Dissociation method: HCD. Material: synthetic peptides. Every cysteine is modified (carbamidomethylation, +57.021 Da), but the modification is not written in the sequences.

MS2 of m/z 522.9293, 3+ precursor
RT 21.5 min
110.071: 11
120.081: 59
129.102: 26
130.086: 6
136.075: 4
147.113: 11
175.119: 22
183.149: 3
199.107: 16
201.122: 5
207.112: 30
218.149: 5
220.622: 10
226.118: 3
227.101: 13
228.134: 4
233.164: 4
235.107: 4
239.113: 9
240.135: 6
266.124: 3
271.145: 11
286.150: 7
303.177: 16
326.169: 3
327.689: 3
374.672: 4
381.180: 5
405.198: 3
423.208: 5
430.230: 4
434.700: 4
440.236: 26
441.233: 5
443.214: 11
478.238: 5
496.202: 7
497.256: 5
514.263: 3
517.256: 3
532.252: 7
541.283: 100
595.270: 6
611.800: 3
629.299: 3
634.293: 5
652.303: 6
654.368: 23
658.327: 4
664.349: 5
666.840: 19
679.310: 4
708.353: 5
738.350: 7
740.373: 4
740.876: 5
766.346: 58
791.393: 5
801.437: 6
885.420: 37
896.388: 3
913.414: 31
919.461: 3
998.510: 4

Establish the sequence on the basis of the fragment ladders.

The 3+ precursor ion, m/z 522.9293, has neutral mass 1565.766 Da.

y series, C-terminal end first, starting from the mass of water plus a proton (19.018):
y1 175.119: +156.101 = R
y2 303.177: +128.058 = Q
y3 440.236: +137.059 = H
y4 541.283: +101.047 = T
y5 654.368: +113.085 = L/I
y6 801.437: +147.069 = F
The gap from the last y ion to the whole peptide (MH+) is 765.34, which corresponds to an open gap

b series | from N-terminus | start H+ (1.007):
b2 235.107: +234.100 = tentatively A + Y, or F + S, or H + P, order unknown
b4 478.238: +243.131 = tentatively D + K, or R + S, order unknown
b6 652.303: +174.065 = tentatively S + S
b7 766.346: +114.043 = N
b8 913.414: +147.068 = F

That gives [234.100 Da][243.131 Da][174.065 Da]NFLTHQR; these steps do not settle the rest. L is written for L/I.

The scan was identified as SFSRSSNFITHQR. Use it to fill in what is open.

SF accounts for the 234.100 gap (calc. 234.100).
SR accounts for the 243.131 gap (calc. 243.133).
SS accounts for the 174.065 gap (calc. 174.064).
Peptide mass: 1565.770 Da (calculated).

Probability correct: 0.99
What each peak is: 110.071 = immonium H, 120.081 = immonium F, 175.119 = y1, 207.112 = a2, 220.622 = y3 2+, 235.107 = b2, 239.113 = internal-TH, 266.124 = internal-HQ, 271.145 = y4 2+, 286.150 = y2-NH3, 303.177 = y2, 327.689 = y5 2+, 374.672 = b7-H2O 2+, 423.208 = y3-NH3, 440.236 = y3, 478.238 = b4, 517.256 = precursor-NH3 3+, 541.283 = y4, 634.293 = b6-H2O, 652.303 = b6, 654.368 = y5, 658.327 = y11-NH3 2+, 666.840 = y11 2+, 738.350 = a7, 740.373 = y12 2+, 740.876 = y12 2+ isotope, 766.346 = b7, 801.437 = y6, 885.420 = a8, 896.388 = b8-NH3, 913.414 = b8